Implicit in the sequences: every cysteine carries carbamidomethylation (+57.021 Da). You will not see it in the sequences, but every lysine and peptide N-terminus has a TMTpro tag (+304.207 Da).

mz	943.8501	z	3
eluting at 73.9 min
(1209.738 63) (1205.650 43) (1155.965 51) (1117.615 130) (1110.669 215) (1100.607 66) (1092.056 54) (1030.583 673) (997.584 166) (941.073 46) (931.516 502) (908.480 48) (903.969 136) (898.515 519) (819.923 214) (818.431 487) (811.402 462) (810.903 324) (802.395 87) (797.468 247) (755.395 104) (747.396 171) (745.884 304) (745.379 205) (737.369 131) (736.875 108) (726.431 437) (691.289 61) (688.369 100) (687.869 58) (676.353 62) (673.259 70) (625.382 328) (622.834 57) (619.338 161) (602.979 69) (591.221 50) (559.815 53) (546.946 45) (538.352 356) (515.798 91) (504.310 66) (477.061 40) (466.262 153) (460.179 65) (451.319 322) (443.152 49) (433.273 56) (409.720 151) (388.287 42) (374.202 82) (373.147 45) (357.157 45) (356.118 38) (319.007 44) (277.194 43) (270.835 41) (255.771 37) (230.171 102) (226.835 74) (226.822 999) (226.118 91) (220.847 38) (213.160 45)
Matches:
#1 QADGAALVSSGNNMVLVTATSSK, 0.99
PTMs: only the fixed ones
Elemental formula: C107[13C]14H207N29[15N]4O41S
Precursor mass error: +3.0 ppm
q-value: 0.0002
Annotated peaks:
1030.583  b8
898.515  y6
931.516  b7
818.431  b6
726.431  y4
538.352  y2
625.382  y3
451.319  y1
797.468  y5
1110.669  y8
747.396  b5
997.584  y7
619.338  b3
1117.615  b9
504.310  b2
1209.738  y9
676.353  b4
433.273  b1
373.147  SGNN internal
213.160  LV internal

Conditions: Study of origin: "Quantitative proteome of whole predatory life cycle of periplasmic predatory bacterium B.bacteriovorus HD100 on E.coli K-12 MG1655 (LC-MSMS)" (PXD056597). The specimen is from Bdellovibrio bacteriovorus HD100. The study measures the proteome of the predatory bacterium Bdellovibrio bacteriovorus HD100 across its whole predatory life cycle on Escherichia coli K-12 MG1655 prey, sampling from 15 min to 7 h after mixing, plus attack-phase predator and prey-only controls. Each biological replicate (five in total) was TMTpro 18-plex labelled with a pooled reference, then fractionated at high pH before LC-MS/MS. For digestion, trypsin was used. The mass spectrometer was Orbitrap Fusion Lumos.